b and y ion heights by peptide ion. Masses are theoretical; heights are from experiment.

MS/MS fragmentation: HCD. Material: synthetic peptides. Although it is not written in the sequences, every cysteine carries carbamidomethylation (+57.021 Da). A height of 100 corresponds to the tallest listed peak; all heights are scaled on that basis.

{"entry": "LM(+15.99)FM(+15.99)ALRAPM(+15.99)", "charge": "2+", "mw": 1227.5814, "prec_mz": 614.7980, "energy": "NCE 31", "ions": {"166.05": [6, "y(1)"], "261.13": [79, "b(2)"], "263.11": [72, "y(2)"], "334.14": [20, "y(3)"], "408.20": [24, "b(3)"], "411.20": [5, "y(7)++"], "448.23": [4, "b(7)++"], "483.75": [6, "b(8)++"], "484.74": [30, "y(8)++"], "490.24": [41, "y(4)"], "532.28": [2, "b(9)++"], "555.23": [8, "b(4)"], "558.26": [18, "y(9)++"], "603.33": [34, "y(5)"], "626.27": [7, "b(5)"], "674.37": [58, "y(6)"], "739.35": [2, "b(6)"], "821.40": [36, "y(7)"], "895.45": [9, "b(7)"], "966.49": [21, "b(8)"], "968.47": [100, "y(8)"], "1115.50": [2, "y(9)"]}}

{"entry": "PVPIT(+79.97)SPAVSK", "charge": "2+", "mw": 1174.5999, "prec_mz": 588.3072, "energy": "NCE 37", "ions": {"147.11": [37, "y(1)"], "197.13": [71, "b(2)"], "234.14": [79, "y(2)"], "294.18": [39, "b(3)"], "333.21": [23, "y(3)"], "404.25": [8, "y(4)"], "490.25": [74, "y(9)++"], "501.30": [80, "y(5)"], "588.34": [100, "y(6)"], "769.35": [7, "y(7)"], "979.49": [17, "y(9)"]}}

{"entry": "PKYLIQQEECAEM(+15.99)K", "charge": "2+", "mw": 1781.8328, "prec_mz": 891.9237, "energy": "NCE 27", "ions": {"147.11": [4, "y(1)"], "226.15": [91, "b(2)"], "294.15": [57, "y(2)"], "389.22": [78, "b(3)"], "423.19": [20, "y(3)"], "494.23": [16, "y(4)"], "502.30": [66, "b(4)"], "615.39": [86, "b(5)"], "641.28": [4, "y(10)++"], "654.26": [26, "y(5)"], "743.45": [38, "b(6)"], "745.35": [17, "b(12)++"], "779.35": [24, "y(12)++"], "783.30": [27, "y(6)"], "818.87": [9, "b(13)++"], "843.40": [33, "y(13)++"], "871.50": [25, "b(7)"], "912.34": [35, "y(7)"], "1000.55": [14, "b(8)"], "1040.40": [46, "y(8)"], "1129.59": [25, "b(9)"], "1168.46": [100, "y(9)"], "1281.54": [67, "y(10)"], "1289.62": [17, "b(10)"], "1360.66": [17, "b(11)"], "1394.63": [45, "y(11)"], "1489.70": [42, "b(12)"], "1557.69": [67, "y(12)"]}}

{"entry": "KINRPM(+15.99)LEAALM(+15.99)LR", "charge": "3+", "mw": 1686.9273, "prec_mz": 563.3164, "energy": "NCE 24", "ions": {"175.12": [6, "y(1)"], "242.19": [5, "b(2)"], "345.70": [1, "y(6)++"], "435.24": [6, "y(3)"], "499.78": [17, "b(8)++"], "512.33": [2, "b(4)"], "535.29": [9, "b(9)++"], "548.32": [11, "y(4)"], "570.81": [7, "b(10)++"], "588.81": [8, "y(10)++"], "619.36": [10, "y(5)"], "627.36": [2, "b(11)++"], "666.86": [2, "y(11)++"], "690.40": [19, "y(6)"], "700.87": [2, "b(12)++"], "723.88": [80, "y(12)++"], "780.42": [100, "y(13)++"], "819.44": [6, "y(7)"]}}

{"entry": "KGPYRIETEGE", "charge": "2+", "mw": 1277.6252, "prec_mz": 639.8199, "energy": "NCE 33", "ions": {"148.06": [26, "y(1)"], "186.12": [15, "b(2)"], "205.08": [42, "y(2)"], "334.12": [6, "y(3)"], "422.74": [9, "b(7)++"], "435.17": [8, "y(4)"], "473.26": [13, "b(8)++"], "537.78": [56, "b(9)++"], "547.26": [20, "y(9)++"], "566.29": [26, "b(10)++"], "602.34": [9, "b(5)"], "715.42": [5, "b(6)"], "833.40": [7, "y(7)"], "844.47": [21, "b(7)"], "945.52": [5, "b(8)"], "996.46": [7, "y(8)"], "1074.56": [15, "b(9)"], "1093.52": [36, "y(9)"], "1131.58": [8, "b(10)"], "1150.54": [100, "y(10)"]}}

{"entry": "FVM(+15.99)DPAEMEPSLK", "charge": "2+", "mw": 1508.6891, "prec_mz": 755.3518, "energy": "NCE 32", "ions": {"147.11": [13, "y(1)"], "247.14": [26, "b(2)"], "260.20": [3, "y(2)"], "347.23": [12, "y(3)"], "394.18": [13, "b(3)"], "444.28": [73, "y(4)"], "501.25": [18, "y(9)++"], "509.21": [8, "b(4)"], "573.32": [11, "y(5)"], "704.36": [19, "y(6)"], "806.34": [2, "b(7)"], "833.41": [16, "y(7)"], "904.44": [13, "y(8)"], "1001.50": [100, "y(9)"], "1116.52": [32, "y(10)"], "1263.56": [14, "y(11)"]}}

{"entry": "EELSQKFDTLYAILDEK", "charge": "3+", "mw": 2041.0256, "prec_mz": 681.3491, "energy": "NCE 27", "ions": {"147.11": [5, "y(1)"], "259.09": [31, "b(2)"], "276.16": [26, "y(2)"], "309.18": [2, "y(5)++"], "372.18": [5, "b(3)"], "391.18": [25, "y(3)"], "426.23": [20, "y(7)++"], "459.21": [2, "b(4)"], "482.77": [2, "y(8)++"], "489.23": [2, "b(8)++"], "504.27": [43, "y(4)"], "539.76": [7, "b(9)++"], "596.30": [4, "b(10)++"], "617.35": [59, "y(5)"], "664.34": [1, "y(11)++"], "677.83": [3, "b(11)++"], "688.39": [94, "y(6)"], "713.35": [2, "b(12)++"], "715.36": [3, "b(6)"], "728.39": [9, "y(12)++"], "792.42": [4, "y(13)++"], "835.94": [19, "y(14)++"], "851.45": [100, "y(7)"], "862.43": [2, "b(7)"], "892.48": [23, "y(15)++"], "957.00": [1, "y(16)++"], "964.53": [9, "y(8)"], "977.46": [4, "b(8)"], "1065.58": [5, "y(9)"], "1078.51": [12, "b(9)"], "1180.61": [4, "y(10)"], "1191.59": [8, "b(10)"], "1327.68": [4, "y(11)"], "1425.69": [1, "b(12)"]}}

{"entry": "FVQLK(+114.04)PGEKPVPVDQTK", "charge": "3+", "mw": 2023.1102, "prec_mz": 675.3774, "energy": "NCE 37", "ions": {"147.11": [8, "y(1)"], "247.14": [15, "b(2)"], "248.16": [11, "y(2)"], "344.19": [5, "y(6)++"], "375.20": [16, "b(3)"], "376.22": [9, "y(3)"], "488.29": [2, "b(4)"], "491.25": [18, "y(4)"], "590.31": [5, "y(5)"], "647.85": [13, "y(12)++"], "687.37": [100, "y(6)"], "768.92": [9, "y(13)++"], "786.44": [9, "y(7)"], "883.49": [38, "y(8)"], "884.50": [13, "b(7)"], "1011.58": [8, "y(9)"], "1197.65": [3, "y(11)"], "1294.70": [33, "y(12)"]}}

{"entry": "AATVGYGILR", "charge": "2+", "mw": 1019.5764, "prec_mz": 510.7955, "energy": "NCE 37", "ions": {"143.08": [14, "b(2)"], "175.12": [12, "y(1)"], "244.13": [16, "b(3)"], "288.20": [4, "y(2)"], "401.29": [2, "y(3)"], "458.31": [17, "y(4)"], "621.37": [16, "y(5)"], "678.39": [100, "y(6)"], "777.46": [22, "y(7)"], "878.51": [12, "y(8)"]}}

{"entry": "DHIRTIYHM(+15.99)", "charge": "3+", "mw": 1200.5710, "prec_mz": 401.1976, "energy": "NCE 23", "ions": {"166.05": [45, "y(1)"], "253.09": [45, "b(2)"], "368.71": [9, "b(6)++"], "418.71": [18, "y(6)++"], "450.24": [9, "b(7)++"], "466.18": [9, "y(3)"], "475.25": [100, "y(7)++"], "518.77": [36, "b(8)++"], "899.47": [36, "b(7)"]}}

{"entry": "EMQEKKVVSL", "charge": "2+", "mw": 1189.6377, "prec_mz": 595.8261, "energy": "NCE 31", "ions": {"132.10": [28, "y(1)"], "219.13": [100, "y(2)"], "261.09": [16, "b(2)"], "318.20": [8, "y(3)"], "389.15": [11, "b(3)"], "437.23": [6, "b(7)++"], "465.78": [12, "y(8)++"], "486.76": [9, "b(8)++"], "518.19": [7, "b(4)"], "530.28": [22, "b(9)++"], "531.30": [28, "y(9)++"], "545.37": [16, "y(5)"], "673.46": [23, "y(6)"], "774.38": [13, "b(6)"], "802.50": [24, "y(7)"], "873.45": [36, "b(7)"], "930.56": [20, "y(8)"], "972.52": [28, "b(8)"]}}

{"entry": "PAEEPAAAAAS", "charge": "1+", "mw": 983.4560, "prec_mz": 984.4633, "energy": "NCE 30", "ions": {"169.10": [33, "b(2)"], "298.14": [34, "b(3)"], "427.18": [100, "b(4)"], "524.24": [27, "b(5)"], "595.27": [38, "b(6)"], "666.31": [52, "b(7)"], "737.35": [85, "b(8)"], "808.38": [76, "b(9)"], "879.42": [40, "b(10)"]}}

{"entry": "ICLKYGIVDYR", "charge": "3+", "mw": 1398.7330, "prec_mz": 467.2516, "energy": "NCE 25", "ions": {"175.12": [2, "y(1)"], "274.12": [24, "b(2)"], "276.64": [9, "y(4)++"], "338.18": [64, "y(2)"], "368.20": [2, "b(6)++"], "387.21": [3, "b(3)"], "424.74": [3, "b(7)++"], "453.21": [24, "y(3)"], "474.27": [1, "b(8)++"], "507.27": [12, "y(8)++"], "531.79": [4, "b(9)++"], "552.28": [26, "y(4)"], "563.82": [38, "y(9)++"], "643.83": [100, "y(10)++"], "665.36": [3, "y(5)"], "722.38": [10, "y(6)"], "735.39": [8, "b(6)"], "848.47": [6, "b(7)"], "885.45": [16, "y(7)"], "1013.54": [3, "y(8)"]}}

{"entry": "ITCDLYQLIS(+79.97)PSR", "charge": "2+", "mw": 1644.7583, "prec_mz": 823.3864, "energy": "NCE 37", "ions": {"175.12": [33, "y(1)"], "215.14": [26, "b(2)"], "359.20": [100, "y(3)"], "490.20": [53, "b(4)"], "526.20": [18, "y(4)"], "752.37": [19, "y(6)"], "1043.49": [28, "y(8)"]}}